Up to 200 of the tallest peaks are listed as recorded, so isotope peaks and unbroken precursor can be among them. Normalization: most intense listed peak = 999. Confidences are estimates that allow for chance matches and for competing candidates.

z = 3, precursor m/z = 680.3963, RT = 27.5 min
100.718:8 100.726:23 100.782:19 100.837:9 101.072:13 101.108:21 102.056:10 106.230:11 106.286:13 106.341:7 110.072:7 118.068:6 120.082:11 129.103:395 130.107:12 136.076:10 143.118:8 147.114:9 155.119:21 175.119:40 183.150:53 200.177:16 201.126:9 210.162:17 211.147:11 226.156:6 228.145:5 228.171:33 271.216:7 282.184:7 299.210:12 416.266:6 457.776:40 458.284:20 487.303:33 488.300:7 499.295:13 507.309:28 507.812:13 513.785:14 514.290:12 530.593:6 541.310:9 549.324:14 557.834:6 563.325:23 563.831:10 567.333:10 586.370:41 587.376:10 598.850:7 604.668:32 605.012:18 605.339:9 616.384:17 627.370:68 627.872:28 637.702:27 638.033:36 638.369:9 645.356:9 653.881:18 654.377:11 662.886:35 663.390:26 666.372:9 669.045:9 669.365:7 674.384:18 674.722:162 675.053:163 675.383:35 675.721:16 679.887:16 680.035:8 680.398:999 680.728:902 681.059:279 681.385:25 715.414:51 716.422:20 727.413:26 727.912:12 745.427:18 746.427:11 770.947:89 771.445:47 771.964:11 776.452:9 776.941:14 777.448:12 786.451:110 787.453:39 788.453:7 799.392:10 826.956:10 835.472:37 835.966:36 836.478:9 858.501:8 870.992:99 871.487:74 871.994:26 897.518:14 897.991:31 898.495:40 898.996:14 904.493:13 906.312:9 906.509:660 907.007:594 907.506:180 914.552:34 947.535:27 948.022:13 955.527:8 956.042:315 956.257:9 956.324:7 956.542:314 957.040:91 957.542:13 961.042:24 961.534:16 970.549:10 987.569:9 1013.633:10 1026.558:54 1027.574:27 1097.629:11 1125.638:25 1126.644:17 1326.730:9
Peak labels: 101.072 immonium Q | 101.108 a1+ | 102.056 immonium E | 175.119 y1+ | 200.177 a2+ | 210.162 b2-H2O+ | 211.147 b2-NH3+ | 228.171 b2+ | 271.216 a3+ | 282.184 b3-NH3+ | 299.210 b3+ | 416.266 y3+ | 457.776 y8++ | 487.303 y4+ | 499.295 b5+ | 507.309 y9++ | 507.812 y9++ isotope | 513.785 b9++ | 514.290 b9++ isotope | 563.325 b10++ | 563.831 b10++ isotope | 586.370 y5+ | 587.376 y5+ isotope | 627.370 b11++ | 627.872 b11++ isotope | 637.702 y17+++ | 638.033 y17+++ isotope | 638.369 y17+++ 2nd isotope | 653.881 b12-H2O++ | 654.377 b12-H2O++ isotope | 662.886 b12++ | 663.390 b12++ isotope | 674.384 precursor-H2O+++ | 674.722 precursor-NH3+++ | 675.053 precursor-NH3+++ isotope | 675.383 precursor-NH3+++ 2nd isotope | 675.721 precursor-NH3+++ 3rd isotope | 680.398 precursor+++ | 680.728 precursor+++ isotope | 681.059 precursor+++ 2nd isotope | 715.414 y6+ | 716.422 y6+ isotope | 727.413 b13++ | 727.912 b13++ isotope | 770.947 y13++ | 771.445 y13++ isotope | 776.941 b14++ | 777.448 b14++ isotope | 786.451 y7+ | 787.453 y7+ isotope | 788.453 y7+ 2nd isotope | 826.956 y14-NH3++ | 835.472 y14++ | 870.992 y15++ | 871.487 y15++ isotope | 871.994 y15++ 2nd isotope | 897.518 b8+ | 897.991 y16-NH3++ | 898.495 y16-NH3++ isotope | 898.996 y16-NH3++ 2nd isotope | 906.509 y16++ | 907.007 y16++ isotope | 907.506 y16++ 2nd isotope | 914.552 y8+ | 947.535 y17-NH3++ | 956.042 y17++ | 956.542 y17++ isotope | 957.040 y17++ 2nd isotope | 957.542 y17++ 3rd isotope | 1013.633 y9+ | 1026.558 b9+ | 1125.638 b10+ | 1126.644 b10+ isotope
Best candidate: KVAAEIREEVKAEVAQLR (firm)
Elemental formula: C88H155N27O28 | Precursor error: +6.7 ppm | Matched intensity: 85% | Measured neutral mass: 2038.167 Da

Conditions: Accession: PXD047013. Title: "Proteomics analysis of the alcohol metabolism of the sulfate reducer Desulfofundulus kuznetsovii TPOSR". The specimen is from Desulfofundulus sp. TPOSR. Sample conditions: strain: TPOSR (DSM 110707); genome: GCF_011393055.1; material: cells; treatment: lactate (20 mM) as electron donor; time: mid-exponential phase. The proteins underwent trypsin digestion. Peptides were fragmented with HCD and the spectra were recorded on Orbitrap Exploris 480.